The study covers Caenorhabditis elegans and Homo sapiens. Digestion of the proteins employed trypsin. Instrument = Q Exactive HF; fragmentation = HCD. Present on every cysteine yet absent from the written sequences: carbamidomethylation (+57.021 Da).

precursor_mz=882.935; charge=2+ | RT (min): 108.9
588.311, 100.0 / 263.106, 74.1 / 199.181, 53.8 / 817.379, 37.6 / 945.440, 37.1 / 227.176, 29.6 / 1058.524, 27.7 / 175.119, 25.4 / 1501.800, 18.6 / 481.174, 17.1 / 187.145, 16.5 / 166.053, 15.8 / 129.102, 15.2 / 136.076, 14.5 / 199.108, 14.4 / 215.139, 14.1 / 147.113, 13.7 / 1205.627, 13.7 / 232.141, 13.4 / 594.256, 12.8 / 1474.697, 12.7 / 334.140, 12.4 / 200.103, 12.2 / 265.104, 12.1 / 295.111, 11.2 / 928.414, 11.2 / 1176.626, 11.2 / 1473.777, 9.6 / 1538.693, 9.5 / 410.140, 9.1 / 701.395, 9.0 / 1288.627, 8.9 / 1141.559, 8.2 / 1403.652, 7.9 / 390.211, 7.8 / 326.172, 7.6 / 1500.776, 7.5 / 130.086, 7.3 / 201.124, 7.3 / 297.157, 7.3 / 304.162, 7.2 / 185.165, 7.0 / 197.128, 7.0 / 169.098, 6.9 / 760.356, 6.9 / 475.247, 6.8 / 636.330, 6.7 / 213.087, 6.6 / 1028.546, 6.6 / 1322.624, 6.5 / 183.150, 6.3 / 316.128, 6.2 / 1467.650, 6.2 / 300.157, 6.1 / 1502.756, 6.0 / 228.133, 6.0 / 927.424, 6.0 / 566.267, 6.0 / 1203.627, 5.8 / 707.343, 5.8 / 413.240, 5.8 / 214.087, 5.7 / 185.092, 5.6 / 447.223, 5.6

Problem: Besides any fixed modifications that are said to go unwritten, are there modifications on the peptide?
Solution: Yes, the peptide has oxidation on M6.

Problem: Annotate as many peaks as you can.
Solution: [(175.12, "y(1)"), (185.09, "internal DP-CO"), (199.11, "internal PT"), (199.18, "a(2)"), (213.09, "internal DP"), (227.18, "b(2)"), (232.14, "y(2)"), (295.11, "internal FM[Oxidation]"), (300.16, "internal IAD"), (334.14, "internal ADF"), (390.21, "y(4)"), (410.14, "internal DFM[Oxidation]"), (413.24, "b(4)"), (447.22, "internal IADF"), (481.17, "internal ADFM[Oxidation]"), (588.31, "y(6)"), (707.34, "b(6)"), (760.36, "y(8)"), (817.38, "y(9)"), (927.42, "y(10)-H2O"), (928.41, "y(10)-NH3"), (945.44, "y(10)"), (1058.52, "y(11)"), (1141.56, "y(12)-CH4SO"), (1288.63, "y(13)-CH4SO"), (1403.65, "y(14)-CH4SO"), (1467.65, "y(14)"), (1474.70, "y(15)-CH4SO"), (1538.69, "y(15)")]

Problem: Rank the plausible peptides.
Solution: IIADFM[Oxidation]IQGGDPTGTGR (very high, 99%)

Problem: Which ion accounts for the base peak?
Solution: m/z 588.311 = y(6); the last 6 residues (PTGTGR), charge 1+.